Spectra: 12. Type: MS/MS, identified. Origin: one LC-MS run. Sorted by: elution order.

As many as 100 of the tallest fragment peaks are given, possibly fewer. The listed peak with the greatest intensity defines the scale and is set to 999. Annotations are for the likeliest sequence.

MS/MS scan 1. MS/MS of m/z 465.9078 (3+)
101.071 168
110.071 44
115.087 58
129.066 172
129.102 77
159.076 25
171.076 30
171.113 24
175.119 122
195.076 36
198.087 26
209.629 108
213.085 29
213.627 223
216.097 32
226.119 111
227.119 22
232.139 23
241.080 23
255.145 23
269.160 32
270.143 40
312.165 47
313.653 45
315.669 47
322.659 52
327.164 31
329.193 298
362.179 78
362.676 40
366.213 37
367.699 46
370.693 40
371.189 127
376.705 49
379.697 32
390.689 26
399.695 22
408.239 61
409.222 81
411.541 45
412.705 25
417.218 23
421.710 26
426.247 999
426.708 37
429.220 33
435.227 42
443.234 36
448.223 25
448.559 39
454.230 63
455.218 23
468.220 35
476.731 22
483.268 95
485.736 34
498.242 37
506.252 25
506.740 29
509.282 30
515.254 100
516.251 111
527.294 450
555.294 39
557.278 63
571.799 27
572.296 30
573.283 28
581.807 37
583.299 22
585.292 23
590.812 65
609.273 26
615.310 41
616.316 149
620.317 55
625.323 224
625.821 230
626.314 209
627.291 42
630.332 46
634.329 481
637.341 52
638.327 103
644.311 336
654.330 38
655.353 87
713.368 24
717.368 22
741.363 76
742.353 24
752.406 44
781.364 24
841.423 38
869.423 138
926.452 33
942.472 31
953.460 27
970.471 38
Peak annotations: 101.07 is a2, 129.07 is b2, 159.08 is int. AS, 175.12 is y1, 198.09 is b3-H2O, 213.63 is y4++, 216.10 is b3, 226.12 is int. PQ, 232.14 is y2, 255.15 is y5-H2O++, 312.17 is y3-NH3, 313.65 is b7-H2O++, 322.66 is b7++, 327.16 is int. PQT, 329.19 is y3, 362.18 is b8-H2O++, 362.68 is b8-NH3++, 367.70 is y7-H2O++, 371.19 is b8++, 376.71 is y7++, 409.22 is y4-NH3, 426.25 is y4, 429.22 is int. SARN, 443.23 is b5, 476.73 is b10-H2O++, 485.74 is b10++, 509.28 is y5-H2O, 527.29 is y5, 555.29 is y10++, 557.28 is b6, 581.81 is y11-H2O++, 590.81 is y11++, 616.32 is a7, 625.32 is y12-H2O++, 625.82 is y12-NH3++, 627.29 is b7-NH3, 634.33 is y12++, 637.34 is y6-H2O, 638.33 is y6-NH3, 644.31 is b7, 655.35 is y6, 713.37 is a8, 741.36 is b8, 752.41 is y7, 841.42 is a9, 869.42 is b9, 942.47 is a10, 970.47 is b10
Assignment: GASARNSPQTPPGR
Certainty: 0.99
Not ruled out: none found
Modifications: none; Monoisotopic mass: 1394.7015 Da; Precursor neutral mass: 1394.702 Da; Order taken from the database: G1-A2

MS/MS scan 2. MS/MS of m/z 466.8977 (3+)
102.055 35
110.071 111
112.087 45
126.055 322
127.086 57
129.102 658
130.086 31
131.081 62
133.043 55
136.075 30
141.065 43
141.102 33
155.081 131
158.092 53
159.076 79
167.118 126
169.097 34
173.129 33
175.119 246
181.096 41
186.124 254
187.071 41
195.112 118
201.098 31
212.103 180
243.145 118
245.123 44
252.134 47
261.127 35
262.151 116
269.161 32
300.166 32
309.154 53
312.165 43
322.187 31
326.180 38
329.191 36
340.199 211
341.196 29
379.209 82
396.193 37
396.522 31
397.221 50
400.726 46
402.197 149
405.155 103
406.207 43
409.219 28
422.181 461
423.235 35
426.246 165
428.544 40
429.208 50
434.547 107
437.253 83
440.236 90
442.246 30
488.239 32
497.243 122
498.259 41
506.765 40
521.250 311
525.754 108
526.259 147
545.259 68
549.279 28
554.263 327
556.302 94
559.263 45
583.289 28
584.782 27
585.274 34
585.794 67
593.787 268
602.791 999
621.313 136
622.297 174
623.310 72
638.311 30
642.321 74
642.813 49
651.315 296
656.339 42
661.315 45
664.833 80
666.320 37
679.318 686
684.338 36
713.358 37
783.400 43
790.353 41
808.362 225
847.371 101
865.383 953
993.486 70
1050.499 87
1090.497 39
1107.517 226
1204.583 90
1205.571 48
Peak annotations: 102.06 is imm E, 112.09 is imm R-NH3, 127.09 is int. PG-CO, 131.08 is int. GT-CO, 133.04 is imm C(cam), 141.07 is int. GT-H2O, 155.08 is int. PG, 158.09 is y1-NH3, 159.08 is int. GT, 167.12 is a2, 175.12 is y1, 186.12 is int. GK, 187.07 is int. GE, 195.11 is b2, 212.10 is int. PGG, 243.15 is int. GGK, 245.12 is y2-NH3, 252.13 is int. PPG, 261.13 is y4++, 262.15 is y2, 300.17 is int. GGKG, 309.15 is int. PPGG, 340.20 is int. PGGK, 397.22 is int. PGGKG, 402.20 is y12+++, 405.16 is y3-NH3, 406.21 is b5, 422.18 is y3, 434.55 is y13+++, 437.25 is int. PPGGK, 488.24 is y9-H2O++, 497.24 is y9++, 521.25 is y4, 525.75 is y10++, 526.26 is int. PGGKGE, 545.26 is y11-H2O++, 554.26 is y11++, 593.79 is y12-H2O++, 602.79 is y12++, 622.30 is y5, 651.32 is y13++, 661.32 is y6-H2O, 679.32 is y6, 790.35 is y7-H2O, 808.36 is y7, 847.37 is y8-H2O, 865.38 is y8, 993.49 is y9, 1050.50 is y10, 1090.50 is y11-NH3, 1107.52 is y11, 1204.58 is y12
Assignment: PPPGGKGEGTVC[+57.0215]SR
Certainty: 0.99
Not ruled out: none found
Modifications: carbamidomethylation on C12; Monoisotopic mass: 1397.6721 Da; Precursor neutral mass: 1397.671 Da; Order taken from the database: none

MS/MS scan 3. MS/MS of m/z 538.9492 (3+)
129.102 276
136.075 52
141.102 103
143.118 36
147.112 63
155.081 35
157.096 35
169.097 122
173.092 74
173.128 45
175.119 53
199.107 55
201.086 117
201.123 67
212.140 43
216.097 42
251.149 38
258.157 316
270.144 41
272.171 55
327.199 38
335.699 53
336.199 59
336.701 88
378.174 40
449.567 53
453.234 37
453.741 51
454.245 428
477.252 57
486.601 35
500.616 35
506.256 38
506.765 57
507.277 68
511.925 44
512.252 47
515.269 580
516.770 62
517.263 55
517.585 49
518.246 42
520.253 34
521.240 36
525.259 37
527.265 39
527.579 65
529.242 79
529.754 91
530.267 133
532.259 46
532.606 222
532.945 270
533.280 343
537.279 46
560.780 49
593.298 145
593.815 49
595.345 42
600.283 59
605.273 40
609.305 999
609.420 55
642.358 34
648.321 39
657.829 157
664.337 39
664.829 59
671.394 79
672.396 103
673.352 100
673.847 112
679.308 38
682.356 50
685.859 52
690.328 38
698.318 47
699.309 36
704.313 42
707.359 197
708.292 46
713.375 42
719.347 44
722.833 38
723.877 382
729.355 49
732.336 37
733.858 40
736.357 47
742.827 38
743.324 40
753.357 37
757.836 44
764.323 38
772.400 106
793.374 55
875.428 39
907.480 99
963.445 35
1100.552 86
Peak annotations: 141.10 is a2, 169.10 is b2, 175.12 is y1, 258.16 is y4++, 270.14 is b3, 515.27 is y13+++, 517.26 is y8++, 532.95 is parent-H2O+++, 533.28 is parent-NH3+++, 560.78 is y9++, 609.31 is y10++, 673.35 is y11++, 723.88 is y12++, 772.40 is y13++
Assignment: APTKPSFQQDPSRR
Certainty: 0.99
Not ruled out: none found
Modifications: none; Monoisotopic mass: 1613.8274 Da; Precursor neutral mass: 1613.826 Da; Order taken from the database: F7-D10, P11-R13

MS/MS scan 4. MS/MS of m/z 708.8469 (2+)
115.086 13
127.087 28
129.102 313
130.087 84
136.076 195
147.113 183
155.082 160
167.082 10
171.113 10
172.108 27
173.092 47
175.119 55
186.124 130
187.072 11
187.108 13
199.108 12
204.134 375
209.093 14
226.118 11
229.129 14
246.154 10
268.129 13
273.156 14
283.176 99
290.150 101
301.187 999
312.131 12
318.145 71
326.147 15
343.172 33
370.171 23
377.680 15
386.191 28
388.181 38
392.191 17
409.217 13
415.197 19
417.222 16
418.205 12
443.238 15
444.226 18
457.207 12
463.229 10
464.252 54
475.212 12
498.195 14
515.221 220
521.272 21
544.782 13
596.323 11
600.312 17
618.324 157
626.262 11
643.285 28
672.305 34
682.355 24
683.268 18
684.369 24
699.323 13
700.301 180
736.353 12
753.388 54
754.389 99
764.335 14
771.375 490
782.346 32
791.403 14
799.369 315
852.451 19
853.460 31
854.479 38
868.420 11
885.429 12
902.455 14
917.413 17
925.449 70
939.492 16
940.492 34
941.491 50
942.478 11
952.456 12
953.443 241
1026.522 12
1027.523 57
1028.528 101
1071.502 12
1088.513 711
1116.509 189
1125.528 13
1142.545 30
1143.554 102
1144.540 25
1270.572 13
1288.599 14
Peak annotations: 127.09 is int. PG-CO, 129.10 is y1-H2O, 130.09 is y1-NH3, 136.08 is imm Y, 147.11 is y1, 155.08 is int. PG, 186.12 is y2-H2O, 187.07 is b2, 187.11 is y2-NH3, 204.13 is y2, 283.18 is y3-H2O, 301.19 is y3, 318.15 is int. PGY, 326.15 is b3-NH3, 343.17 is b3, 415.20 is int. PGYP, 464.25 is y4, 498.20 is b5-NH3, 515.22 is b5, 521.27 is y5, 618.32 is y6, 643.29 is b6, 672.31 is a7, 683.27 is b7-NH3, 700.30 is b7, 771.38 is a8, 782.35 is b8-NH3, 799.37 is b8, 925.45 is a10, 953.44 is b10, 1088.51 is a11, 1116.51 is b11, 1270.57 is b13
Assignment: GERGDQGVPGYPGK
Certainty: 0.99
Not ruled out: none found
Modifications: none; Monoisotopic mass: 1415.6793 Da; Precursor neutral mass: 1415.679 Da; Order taken from the database: G1-E2, G4-D5

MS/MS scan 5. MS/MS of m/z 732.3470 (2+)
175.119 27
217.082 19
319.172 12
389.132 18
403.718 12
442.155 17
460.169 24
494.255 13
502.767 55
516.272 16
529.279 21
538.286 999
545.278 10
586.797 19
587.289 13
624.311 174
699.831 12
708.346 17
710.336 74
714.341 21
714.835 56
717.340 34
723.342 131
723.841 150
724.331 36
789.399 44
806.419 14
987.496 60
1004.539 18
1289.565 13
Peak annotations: 175.12 is y1, 217.08 is b2, 319.17 is y3, 389.13 is b4, 403.72 is y7++, 442.16 is b5-H2O, 460.17 is b5, 494.26 is y9-NH3++, 502.77 is y9++, 529.28 is y10-H2O++, 538.29 is y10++, 545.28 is y5-NH3, 586.80 is y11-H2O++, 587.29 is y11-NH3++, 624.31 is y12++, 723.34 is parent-H2O++, 723.84 is parent-NH3++, 789.40 is y7-NH3, 806.42 is y7, 987.50 is y9-NH3, 1004.54 is y9, 1289.57 is b13
Assignment: SEGDAPTPFSRGSR
Certainty: 0.90
Not ruled out: none found
Modifications: none; Monoisotopic mass: 1462.6801 Da; Precursor neutral mass: 1462.679 Da; Order taken from the database: S1-E2, G3-D4, P6-T7, P8-R11, G12-S13

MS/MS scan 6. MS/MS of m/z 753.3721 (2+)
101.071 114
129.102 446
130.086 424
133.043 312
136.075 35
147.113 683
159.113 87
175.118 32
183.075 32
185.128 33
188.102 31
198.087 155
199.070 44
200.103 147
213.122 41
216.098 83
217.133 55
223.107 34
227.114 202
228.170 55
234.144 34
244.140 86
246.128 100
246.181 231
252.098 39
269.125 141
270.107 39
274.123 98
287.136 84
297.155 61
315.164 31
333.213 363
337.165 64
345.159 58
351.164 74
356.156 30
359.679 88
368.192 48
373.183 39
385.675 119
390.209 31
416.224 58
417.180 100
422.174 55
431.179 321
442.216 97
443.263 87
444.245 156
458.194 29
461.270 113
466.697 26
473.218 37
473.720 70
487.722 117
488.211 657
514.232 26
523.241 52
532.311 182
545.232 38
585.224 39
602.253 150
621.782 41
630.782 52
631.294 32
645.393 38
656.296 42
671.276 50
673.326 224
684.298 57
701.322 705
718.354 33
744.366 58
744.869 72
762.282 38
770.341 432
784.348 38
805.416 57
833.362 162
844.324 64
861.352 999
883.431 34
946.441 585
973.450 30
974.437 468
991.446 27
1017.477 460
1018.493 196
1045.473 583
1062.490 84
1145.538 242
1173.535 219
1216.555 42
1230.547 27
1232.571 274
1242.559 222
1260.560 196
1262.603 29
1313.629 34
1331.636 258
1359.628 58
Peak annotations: 101.07 is imm Q, 129.10 is y1-H2O, 130.09 is y1-NH3, 133.04 is imm C(cam), 147.11 is y1, 185.13 is int. IA, 188.10 is int. QS-CO, 198.09 is int. QS-H2O, 200.10 is int. AQ, 216.10 is int. QS, 227.11 is b2-NH3, 228.17 is y2-H2O, 244.14 is b2, 246.13 is int. C[+57.0215]I-CO, 246.18 is y2, 269.13 is int. AQS-H2O, 274.12 is int. C[+57.0215]I, 287.14 is int. AQS, 297.16 is int. QSV-H2O, 315.16 is int. QSV, 333.21 is y3, 345.16 is int. C[+57.0215]IA, 351.16 is b7++, 356.16 is b3-NH3, 373.18 is b3, 422.17 is b8-H2O++, 431.18 is b8++, 443.26 is y4-H2O, 444.25 is y4-NH3, 461.27 is y4, 473.22 is int. C[+57.0215]IAQ, 487.72 is b9++, 488.21 is b4, 514.23 is b10-H2O++, 523.24 is b10++, 532.31 is y5, 545.23 is b5, 585.22 is b6-NH3, 602.25 is b6, 621.78 is b12-H2O++, 630.78 is b12++, 645.39 is y6, 673.33 is a7, 684.30 is b7-NH3, 701.32 is b7, 744.37 is parent-H2O++, 744.87 is parent-H2O++ isotope, 805.42 is y7, 833.36 is a8, 844.32 is b8-NH3, 861.35 is b8, 946.44 is a9, 974.44 is b9, 1017.48 is a10, 1045.47 is b10, 1145.54 is a11, 1173.54 is b11, 1232.57 is a12, 1242.56 is b12-H2O, 1260.56 is b12, 1262.60 is y12, 1331.64 is a13, 1359.63 is b13
Assignment: SREDGGVC[+57.0215]IAQSVK
Certainty: 0.99
Not ruled out: none found
Modifications: carbamidomethylation on C8; Monoisotopic mass: 1504.7304 Da; Precursor neutral mass: 1504.730 Da; Order taken from the database: S1-R2

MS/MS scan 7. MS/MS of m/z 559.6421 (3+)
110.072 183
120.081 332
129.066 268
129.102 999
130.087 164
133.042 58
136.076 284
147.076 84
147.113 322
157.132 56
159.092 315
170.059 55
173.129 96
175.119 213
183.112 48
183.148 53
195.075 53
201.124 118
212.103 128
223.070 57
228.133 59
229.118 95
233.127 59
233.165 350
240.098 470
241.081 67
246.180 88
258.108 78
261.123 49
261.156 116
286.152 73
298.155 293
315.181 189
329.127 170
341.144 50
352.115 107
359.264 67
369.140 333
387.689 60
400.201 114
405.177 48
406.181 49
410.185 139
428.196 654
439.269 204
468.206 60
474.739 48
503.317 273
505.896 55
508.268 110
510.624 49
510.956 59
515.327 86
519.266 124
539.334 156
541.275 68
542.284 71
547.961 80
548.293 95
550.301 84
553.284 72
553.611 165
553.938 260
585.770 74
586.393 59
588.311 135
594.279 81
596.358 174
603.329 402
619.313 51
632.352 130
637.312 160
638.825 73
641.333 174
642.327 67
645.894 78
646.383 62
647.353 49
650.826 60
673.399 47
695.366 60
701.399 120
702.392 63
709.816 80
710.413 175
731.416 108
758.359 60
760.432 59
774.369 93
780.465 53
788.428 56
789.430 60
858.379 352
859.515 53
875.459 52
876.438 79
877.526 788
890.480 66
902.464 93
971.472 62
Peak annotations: 110.07 is imm H, 129.10 is y1-H2O, 130.09 is y1-NH3, 147.11 is y1, 159.09 is imm W, 240.10 is b2-H2O, 241.08 is b2-NH3, 246.18 is y2, 258.11 is b2, 359.26 is y3, 369.14 is b3-H2O, 406.18 is int. PGHN, 439.27 is y8++, 468.21 is b4-H2O, 503.32 is y9++, 519.27 is int. PGHNI, 586.39 is y5, 594.28 is b10-H2O++, 596.36 is y10++, 632.35 is int. PGHNIL, 645.89 is y11++, 650.83 is b11-H2O++, 701.40 is y12-H2O++, 710.41 is y12++, 780.47 is y7, 877.53 is y8
Assignment: EQEVWKPGHNILVK
Certainty: 0.99
Not ruled out: none found
Modifications: none; Monoisotopic mass: 1675.9046 Da; Precursor neutral mass: 1675.904 Da; Order taken from the database: E1-Q2, G8-H9, N10-I11
Further peaks fit a co-eluting peptide: RGSISSLSNHEFWR, charge 3, m/z 559.28; its peaks: 175.12 is y1, 508.27 is y3, 588.31 is b6, 637.31 is y4, 774.37 is y5, 788.43 is b8, 902.46 is b9

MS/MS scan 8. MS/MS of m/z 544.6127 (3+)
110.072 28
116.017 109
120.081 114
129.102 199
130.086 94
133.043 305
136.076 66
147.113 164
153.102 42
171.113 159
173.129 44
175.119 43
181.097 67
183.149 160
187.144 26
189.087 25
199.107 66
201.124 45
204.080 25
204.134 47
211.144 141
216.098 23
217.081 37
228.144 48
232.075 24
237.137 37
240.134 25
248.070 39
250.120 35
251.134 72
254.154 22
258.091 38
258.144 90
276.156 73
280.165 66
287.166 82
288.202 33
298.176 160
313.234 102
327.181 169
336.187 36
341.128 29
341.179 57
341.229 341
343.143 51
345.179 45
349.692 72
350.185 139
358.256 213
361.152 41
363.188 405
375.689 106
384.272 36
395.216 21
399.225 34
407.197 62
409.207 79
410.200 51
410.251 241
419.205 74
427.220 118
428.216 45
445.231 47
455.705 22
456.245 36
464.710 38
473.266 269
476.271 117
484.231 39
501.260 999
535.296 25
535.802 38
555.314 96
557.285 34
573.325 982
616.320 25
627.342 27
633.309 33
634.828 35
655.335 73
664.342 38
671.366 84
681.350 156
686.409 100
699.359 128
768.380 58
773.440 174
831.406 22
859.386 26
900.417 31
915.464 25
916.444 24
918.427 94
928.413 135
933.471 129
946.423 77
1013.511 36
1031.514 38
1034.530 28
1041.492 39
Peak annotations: 129.10 is y1-H2O, 130.09 is y1-NH3, 133.04 is imm C(cam), 147.11 is y1, 171.11 is int. PT-CO, 173.13 is int. SL-CO, 181.10 is int. PT-H2O, 183.15 is int. LP-CO, 189.09 is int. SE-CO, 199.11 is int. PT, 201.12 is int. SL, 211.14 is int. LP, 217.08 is int. SE, 228.14 is b2, 248.07 is int. C[+57.0215]S, 251.13 is b4++, 258.09 is int. C[+57.0215]P, 258.14 is y2-H2O, 276.16 is y2, 280.17 is int. SLP-H2O, 287.17 is y5++, 298.18 is int. SLP, 313.23 is a3, 341.18 is b6-H2O++, 341.23 is b3, 343.14 is int. C[+57.0215]SL-H2O, 345.18 is y3-H2O, 350.19 is b6++, 361.15 is int. C[+57.0215]SL, 363.19 is y3, 427.22 is int. PLSE, 464.71 is b8-H2O++, 473.27 is a4, 476.27 is y4, 484.23 is b4-NH3, 501.26 is b4, 555.31 is y5-H2O, 557.29 is y10-H2O++, 573.33 is y5, 671.37 is a6, 681.35 is b6-H2O, 686.41 is y6, 699.36 is b6, 773.44 is y7, 859.39 is b7, 915.46 is y8-H2O, 916.44 is y8-NH3, 918.43 is a8, 928.41 is b8-H2O, 933.47 is y8, 946.42 is b8, 1041.49 is b9-H2O
Assignment: RALC[+57.0215]PTC[+57.0215]SLPLSEK
Certainty: 0.99
Not ruled out: none found
Modifications: carbamidomethylation on C4 and carbamidomethylation on C7; Monoisotopic mass: 1630.8171 Da; Precursor neutral mass: 1630.816 Da; Order taken from the database: R1-A2, P5-T6

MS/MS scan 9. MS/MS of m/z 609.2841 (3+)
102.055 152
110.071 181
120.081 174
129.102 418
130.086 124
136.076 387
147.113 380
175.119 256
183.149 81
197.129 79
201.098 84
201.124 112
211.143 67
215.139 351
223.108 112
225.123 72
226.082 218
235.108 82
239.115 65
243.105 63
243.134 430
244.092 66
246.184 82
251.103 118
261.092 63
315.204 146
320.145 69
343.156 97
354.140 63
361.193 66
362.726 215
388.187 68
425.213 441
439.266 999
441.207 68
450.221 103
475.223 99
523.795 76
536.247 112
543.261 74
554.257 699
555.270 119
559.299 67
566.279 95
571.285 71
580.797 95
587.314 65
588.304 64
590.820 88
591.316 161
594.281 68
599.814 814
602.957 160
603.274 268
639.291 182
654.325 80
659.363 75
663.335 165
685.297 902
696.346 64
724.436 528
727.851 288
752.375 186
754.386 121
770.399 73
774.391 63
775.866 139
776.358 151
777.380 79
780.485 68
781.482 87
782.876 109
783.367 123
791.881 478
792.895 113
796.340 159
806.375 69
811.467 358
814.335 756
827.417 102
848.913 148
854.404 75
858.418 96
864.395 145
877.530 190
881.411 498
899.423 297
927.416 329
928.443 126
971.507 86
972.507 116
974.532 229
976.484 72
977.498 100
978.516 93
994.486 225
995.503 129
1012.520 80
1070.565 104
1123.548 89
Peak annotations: 102.06 is a1, 136.08 is imm Y, 175.12 is y1, 215.14 is int. LE-CO, 223.11 is int. SY-CO, 225.12 is int. LE-H2O, 226.08 is b2-H2O, 243.13 is int. LE, 244.09 is b2, 251.10 is int. SY, 261.09 is int. EM, 320.15 is b5-H2O++, 343.16 is y5++, 354.14 is b3-H2O, 425.21 is y3, 441.21 is b7-H2O++, 450.22 is b7++, 536.25 is y4-H2O, 554.26 is y4, 571.29 is b9++, 603.27 is parent-H2O+++, 639.29 is b5-H2O, 654.33 is y10-H2O++, 663.34 is y10++, 685.30 is y5, 727.85 is y11++, 752.38 is b6-H2O, 782.88 is y12-H2O++, 783.37 is y12-NH3++, 791.88 is y12++, 796.34 is y6-H2O, 814.34 is y6, 848.91 is y13++, 881.41 is b7-H2O, 899.42 is b7, 927.42 is y7, 994.49 is b8-H2O, 1012.52 is b8, 1123.55 is b9-H2O
Assignment: ENQERLEIEMESYR
Certainty: 0.99
Not ruled out: none found
Modifications: none; Monoisotopic mass: 1824.8312 Da; Precursor neutral mass: 1824.830 Da; Order taken from the database: R5-E7, S12-Y13

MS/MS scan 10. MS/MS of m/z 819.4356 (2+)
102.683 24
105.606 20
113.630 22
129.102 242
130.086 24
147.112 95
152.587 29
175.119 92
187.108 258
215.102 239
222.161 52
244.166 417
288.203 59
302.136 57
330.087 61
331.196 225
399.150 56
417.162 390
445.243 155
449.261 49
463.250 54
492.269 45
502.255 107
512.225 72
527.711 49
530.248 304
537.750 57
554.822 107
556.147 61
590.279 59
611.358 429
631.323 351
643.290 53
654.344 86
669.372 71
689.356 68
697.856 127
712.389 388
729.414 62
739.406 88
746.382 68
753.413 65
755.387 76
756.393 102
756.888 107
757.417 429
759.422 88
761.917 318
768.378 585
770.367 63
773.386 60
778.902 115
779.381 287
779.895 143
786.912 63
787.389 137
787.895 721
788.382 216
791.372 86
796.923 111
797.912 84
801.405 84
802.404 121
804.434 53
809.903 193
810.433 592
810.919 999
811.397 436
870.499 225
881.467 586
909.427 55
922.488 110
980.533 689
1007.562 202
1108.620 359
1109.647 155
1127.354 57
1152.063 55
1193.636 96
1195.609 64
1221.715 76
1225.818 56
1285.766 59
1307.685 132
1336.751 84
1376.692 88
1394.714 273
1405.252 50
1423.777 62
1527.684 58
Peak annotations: 129.10 is y1-H2O, 130.09 is y1-NH3, 147.11 is y1, 187.11 is a2, 215.10 is b2, 244.17 is y2, 302.14 is b3, 331.20 is y3, 399.15 is b4-H2O, 417.16 is b4, 445.24 is y4, 502.26 is a5, 512.23 is b5-H2O, 530.25 is b5, 554.82 is y9++, 611.36 is y10++, 631.32 is y5, 654.34 is b11++, 689.36 is b12-NH3++, 697.86 is b12++, 712.39 is y12++, 729.41 is a7, 739.41 is b7-H2O, 746.38 is b13++, 753.41 is y13-NH3++, 757.42 is b7, 761.92 is y13++, 768.38 is y6, 810.43 is parent-H2O++, 810.92 is parent-NH3++, 870.50 is b8, 881.47 is y7, 980.53 is y8, 1007.56 is b9, 1108.62 is y9, 1193.64 is b10, 1221.72 is y10, 1307.69 is b11, 1336.75 is y11, 1376.69 is b12-H2O, 1394.71 is b12, 1423.78 is y12
Assignment: DVSDLKVIHWNSPK
Certainty: 0.99
Not ruled out: none found
Modifications: none; Monoisotopic mass: 1636.8573 Da; Precursor neutral mass: 1636.857 Da; Order taken from the database: none

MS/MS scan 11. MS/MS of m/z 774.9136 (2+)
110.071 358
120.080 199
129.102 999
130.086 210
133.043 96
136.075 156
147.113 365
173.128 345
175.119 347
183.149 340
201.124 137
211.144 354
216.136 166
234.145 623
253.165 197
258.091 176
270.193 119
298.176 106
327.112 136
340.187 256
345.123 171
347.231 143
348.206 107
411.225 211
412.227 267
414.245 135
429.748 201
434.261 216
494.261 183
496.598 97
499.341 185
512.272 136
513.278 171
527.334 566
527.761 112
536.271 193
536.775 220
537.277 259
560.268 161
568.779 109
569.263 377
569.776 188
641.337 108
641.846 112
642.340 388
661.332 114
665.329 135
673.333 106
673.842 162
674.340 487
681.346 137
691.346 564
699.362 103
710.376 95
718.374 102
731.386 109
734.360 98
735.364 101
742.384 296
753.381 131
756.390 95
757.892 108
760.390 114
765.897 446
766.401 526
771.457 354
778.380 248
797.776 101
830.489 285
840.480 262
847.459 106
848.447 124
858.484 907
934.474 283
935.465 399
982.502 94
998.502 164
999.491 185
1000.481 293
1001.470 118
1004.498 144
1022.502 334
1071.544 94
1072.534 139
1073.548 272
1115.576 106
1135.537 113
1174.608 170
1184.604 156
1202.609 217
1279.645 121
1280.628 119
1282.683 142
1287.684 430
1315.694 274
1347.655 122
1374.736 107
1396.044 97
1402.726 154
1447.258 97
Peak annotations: 120.08 is imm F, 129.10 is y1-H2O, 130.09 is y1-NH3, 133.04 is imm C(cam), 147.11 is y1, 216.14 is y2-H2O, 234.15 is y2, 253.17 is b2-NH3, 270.19 is b2, 298.18 is int. SLP, 327.11 is int. SPC[+57.0215]-H2O, 345.12 is int. SPC[+57.0215], 347.23 is y3, 414.25 is b4, 429.75 is b8++, 434.26 is y4, 499.34 is a5, 527.33 is b5, 673.33 is y6-H2O, 691.35 is y6, 718.37 is y13++, 765.90 is parent-H2O++, 766.40 is parent-NH3++, 771.46 is b7, 778.38 is y7, 830.49 is a8, 840.48 is b8-H2O, 858.48 is b8, 1004.50 is y9-H2O, 1022.50 is y9, 1115.58 is b10, 1174.61 is a11, 1184.60 is b11-H2O, 1202.61 is b11, 1279.65 is y12, 1315.69 is b12, 1402.73 is b13
Assignment: LRGSLPFSPC[+57.0215]SLSK
Certainty: 0.99
Not ruled out: none found
Modifications: carbamidomethylation on C10; Monoisotopic mass: 1547.8130 Da; Precursor neutral mass: 1547.813 Da; Order taken from the database: G3-S4, P6-F7, P9-C10

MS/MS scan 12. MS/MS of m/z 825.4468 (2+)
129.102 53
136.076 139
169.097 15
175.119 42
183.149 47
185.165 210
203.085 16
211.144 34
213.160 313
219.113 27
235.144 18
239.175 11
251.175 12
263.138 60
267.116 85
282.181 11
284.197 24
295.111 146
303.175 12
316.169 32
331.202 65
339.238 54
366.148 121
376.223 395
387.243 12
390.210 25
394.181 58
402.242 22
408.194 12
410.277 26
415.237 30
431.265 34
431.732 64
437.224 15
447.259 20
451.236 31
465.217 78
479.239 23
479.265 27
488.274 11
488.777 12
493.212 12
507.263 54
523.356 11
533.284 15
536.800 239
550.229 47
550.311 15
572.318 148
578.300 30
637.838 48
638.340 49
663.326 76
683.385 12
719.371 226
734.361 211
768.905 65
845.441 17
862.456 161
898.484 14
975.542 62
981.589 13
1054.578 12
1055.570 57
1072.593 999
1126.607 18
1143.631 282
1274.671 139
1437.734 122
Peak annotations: 136.08 is imm Y, 169.10 is int. AP, 175.12 is y1, 183.15 is int. PI-CO, 185.17 is a2, 203.09 is int. MA, 211.14 is int. PI, 213.16 is b2, 235.14 is int. VY-CO, 263.14 is int. VY, 267.12 is int. YM-CO, 282.18 is int. API, 295.11 is int. YM, 303.18 is y2, 339.24 is int. PIK, 366.15 is int. YMA, 376.22 is b3, 390.21 is y3, 394.18 is int. VYM, 410.28 is int. APIK, 431.73 is y7++, 465.22 is int. VYMA, 479.27 is y8-H2O++, 488.27 is y8++, 488.78 is y8++ isotope, 507.26 is b4, 523.36 is int. PIKAL, 536.80 is y9++, 572.32 is y10++, 578.30 is b5, 637.84 is y11++, 638.34 is y11++ isotope, 663.33 is y5, 719.37 is y12++, 734.36 is y6, 768.91 is y13++, 862.46 is y7, 975.54 is y8, 1054.58 is y9-H2O, 1055.57 is y9-NH3, 1072.59 is y9, 1126.61 is y10-NH3, 1143.63 is y10, 1274.67 is y11, 1437.73 is y12
Assignment: IVYMAPIKALC[+57.0215]SQR
Certainty: 0.99
Not ruled out: none found
Modifications: carbamidomethylation on C11; Monoisotopic mass: 1648.8793 Da; Precursor neutral mass: 1648.879 Da; Order taken from the database: L10-C11

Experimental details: Recorded for this sample: run type: standard. Frag. method: HCD. These are synthetic peptides, not a digest.